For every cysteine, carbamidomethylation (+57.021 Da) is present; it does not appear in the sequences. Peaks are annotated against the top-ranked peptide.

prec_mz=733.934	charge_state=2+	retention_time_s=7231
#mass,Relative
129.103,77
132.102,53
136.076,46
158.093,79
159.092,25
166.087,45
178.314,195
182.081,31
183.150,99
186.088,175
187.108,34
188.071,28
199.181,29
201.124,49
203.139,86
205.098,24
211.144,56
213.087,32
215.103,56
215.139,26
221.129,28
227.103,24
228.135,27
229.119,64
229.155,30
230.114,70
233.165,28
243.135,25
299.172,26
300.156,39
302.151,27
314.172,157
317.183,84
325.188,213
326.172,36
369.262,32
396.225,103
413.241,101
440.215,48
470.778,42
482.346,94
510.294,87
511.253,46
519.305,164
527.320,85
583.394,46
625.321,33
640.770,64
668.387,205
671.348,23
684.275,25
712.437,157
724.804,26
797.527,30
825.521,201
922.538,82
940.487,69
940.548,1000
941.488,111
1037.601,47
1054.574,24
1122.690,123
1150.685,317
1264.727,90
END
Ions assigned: 132.102 = y1, 158.093 = int. NA-CO, 183.150 = int. PI-CO, 186.088 = int. NA, 201.124 = int. ID-CO, 203.139 = y2, 211.144 = int. PI, 213.087 = int. DP, 215.139 = int. IT, 228.135 = int. IN, 229.119 = int. ID, 243.135 = int. EI, 299.172 = y3-H2O, 300.156 = y3-NH3, 317.183 = y3, 325.188 = int. PIN, 326.172 = int. IDP, 369.262 = b3, 396.225 = int. PINA, 413.241 = y4-NH3, 440.215 = int. DPIN, 470.778 = b8^2, 482.346 = b4, 510.294 = y5-NH3, 519.305 = b9^2, 527.320 = y5, 583.394 = b5, 625.321 = y6-NH3, 668.387 = b12^2, 712.437 = b6, 797.527 = a7, 825.521 = b7, 922.538 = b8-H2O, 940.548 = b8, 1037.601 = b9, 1122.690 = a10, 1150.685 = b10, 1264.727 = b11
Candidates:
1. RVIITEIDPINAL	confident, 99%
Modified residues: none; Formula: C66H115N17O20; Theoretical neutral mass: 1465.8504 Da; Source protein: Adenosylhomocysteinase (AHCY, P23526); Residues: 238-250; Precursor neutral mass: 1465.853 Da; Peptide ends: one end was not made by the enzyme; Order not fixed by the main ion series: R1-I3

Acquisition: Organism of origin: Homo sapiens. Sample conditions: method: Orbitrap Fusion Lumos, chymotrypsin digest, EThcD. Protease used: chymotrypsin. Fragmentation by HCD.